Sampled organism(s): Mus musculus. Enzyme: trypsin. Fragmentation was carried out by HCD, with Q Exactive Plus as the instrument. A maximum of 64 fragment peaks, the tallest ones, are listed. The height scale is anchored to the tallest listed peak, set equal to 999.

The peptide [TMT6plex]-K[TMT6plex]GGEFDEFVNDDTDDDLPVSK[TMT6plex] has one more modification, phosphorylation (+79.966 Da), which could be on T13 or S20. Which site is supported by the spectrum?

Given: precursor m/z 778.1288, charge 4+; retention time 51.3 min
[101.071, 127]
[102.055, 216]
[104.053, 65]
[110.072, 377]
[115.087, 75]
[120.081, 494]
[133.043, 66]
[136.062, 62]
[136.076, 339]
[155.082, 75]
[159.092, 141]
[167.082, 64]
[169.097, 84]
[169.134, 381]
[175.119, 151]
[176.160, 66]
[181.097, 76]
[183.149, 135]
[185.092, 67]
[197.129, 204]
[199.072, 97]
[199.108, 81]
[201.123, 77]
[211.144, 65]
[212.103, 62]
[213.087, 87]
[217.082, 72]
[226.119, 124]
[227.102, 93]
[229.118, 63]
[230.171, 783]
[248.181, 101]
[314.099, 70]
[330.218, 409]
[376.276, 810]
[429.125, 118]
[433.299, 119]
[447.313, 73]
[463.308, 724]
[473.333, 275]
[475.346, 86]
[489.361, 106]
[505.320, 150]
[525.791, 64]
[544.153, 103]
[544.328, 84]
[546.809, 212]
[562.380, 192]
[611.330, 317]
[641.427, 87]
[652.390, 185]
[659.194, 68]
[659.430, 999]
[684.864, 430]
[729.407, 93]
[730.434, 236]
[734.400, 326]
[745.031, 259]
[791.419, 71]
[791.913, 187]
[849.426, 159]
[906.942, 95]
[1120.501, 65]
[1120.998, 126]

For y_4^2 at 330.218, y_2 at 463.308 and y_4 at 659.430, T13 gives a match and placement on S20 gives none. Assigned site T13: [TMT6plex]-K[TMT6plex]GGEFDEFVNDDT[Phospho]DDDLPVSK[TMT6plex].

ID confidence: 99%
Explained peaks:
y_4 659.430
y_1 376.276
whole tag 230.171
y_2 463.308
immonium F 120.081
b_8^2 684.864
y_4^2 330.218
PV-CO internal 169.134
b_9^2 734.400
b_7^2 611.330
immonium E 102.055
b_6^2 546.809
PV internal 197.129
y_3 562.380
LP-CO internal 183.149
b_16-H3PO4^2+i 1120.998
DL-CO internal 201.123
b_10^2 791.419
LP internal 211.144
b_16-H3PO4^2 1120.501
DL internal 229.118